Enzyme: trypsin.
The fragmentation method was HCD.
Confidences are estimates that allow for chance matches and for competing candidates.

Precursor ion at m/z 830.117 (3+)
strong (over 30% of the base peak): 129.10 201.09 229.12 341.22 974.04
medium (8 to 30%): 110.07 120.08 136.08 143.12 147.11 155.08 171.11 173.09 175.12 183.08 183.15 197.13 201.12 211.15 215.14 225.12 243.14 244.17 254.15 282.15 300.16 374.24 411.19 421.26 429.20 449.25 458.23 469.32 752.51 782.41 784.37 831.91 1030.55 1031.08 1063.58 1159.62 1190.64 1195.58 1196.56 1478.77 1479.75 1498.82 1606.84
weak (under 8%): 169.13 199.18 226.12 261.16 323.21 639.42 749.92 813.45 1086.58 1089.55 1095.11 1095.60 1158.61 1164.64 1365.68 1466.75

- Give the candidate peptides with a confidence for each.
  EAVELPLTHPELYEDIGIKPPK, almost certain

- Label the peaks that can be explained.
  341.22 → y3
201.09 → b2
129.10 → y1-H2O
974.04 → y17++
229.12 → internal-VE
1498.82 → y13
173.09 → a2
282.15 → b3-H2O
110.07 → imm H
244.17 → y2
300.16 → b3
136.08 → imm Y
215.14 → internal-LT
183.08 → b2-H2O
411.19 → b4-H2O
429.20 → b4
183.15 → internal-LP-CO
449.25 → internal-PLTH
225.12 → internal-EL-H2O
197.13 → internal-LT-H2O
201.12 → internal-VE-CO
147.11 → y1
469.32 → y4
211.15 → internal-LP
752.51 → y7
171.11 → y3++
243.14 → internal-EL
639.42 → y6
749.92 → y13++

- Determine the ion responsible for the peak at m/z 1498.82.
  The identity of the m/z 1498.82 peak is y13: the last 13 residues (PELYEDIGIKPPK), charge 1+.

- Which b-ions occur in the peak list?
  b2, b3 and b4.